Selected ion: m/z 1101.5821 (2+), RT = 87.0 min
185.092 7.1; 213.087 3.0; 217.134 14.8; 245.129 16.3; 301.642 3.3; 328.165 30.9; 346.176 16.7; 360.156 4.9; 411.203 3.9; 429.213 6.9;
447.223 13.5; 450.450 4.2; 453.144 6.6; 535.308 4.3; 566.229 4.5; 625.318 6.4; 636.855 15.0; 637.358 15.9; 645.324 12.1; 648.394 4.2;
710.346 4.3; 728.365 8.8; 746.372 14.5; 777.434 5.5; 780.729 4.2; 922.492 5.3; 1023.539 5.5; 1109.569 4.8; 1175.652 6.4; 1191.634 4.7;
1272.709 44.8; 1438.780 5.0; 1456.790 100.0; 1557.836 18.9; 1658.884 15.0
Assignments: y5 (535.308) | y6 +I (648.394) | y7 +E (777.434) | y11 (1175.652) | y12 +P (1272.709) | y12²⁺ (636.855) | y14 +PS (1456.790) | y15 +T (1557.836) | y16 +T (1658.884) | b6 (645.324) | b7 +T (746.372) | y14-H2O (1438.780) | b7-H2O (728.365) | internal-PS (185.092) | internal-DP (213.087) | internal-PF-CO (217.134) | internal-PF (245.129) | internal-PFT-H2O (328.165) | internal-PFT (346.176) | internal-DPF (360.156) | internal-PFTT (447.223) | internal-PPTSLE (625.318) | y12²⁺ 13C (637.358)
Candidates, best first:
- ALDPFTTPSPPTSLEITSVTK (probable)
Modified residues: none | Precursor mass error: +1.3 ppm | Share of listed intensity explained: 87% | Bonds covered: 8 of 20 | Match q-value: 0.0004 | Organism: Mus musculus | Observed mass: 2201.150 Da

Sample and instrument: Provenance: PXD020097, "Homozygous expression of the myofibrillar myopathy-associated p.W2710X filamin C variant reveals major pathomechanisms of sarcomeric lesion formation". Sample from Mus musculus. Sample details: material: soleus muscle fiber sarcoplasm, laser-microdissected; extract: tryptic digest. Peptides were generated by digestion with trypsin. Instrument used: Q Exactive.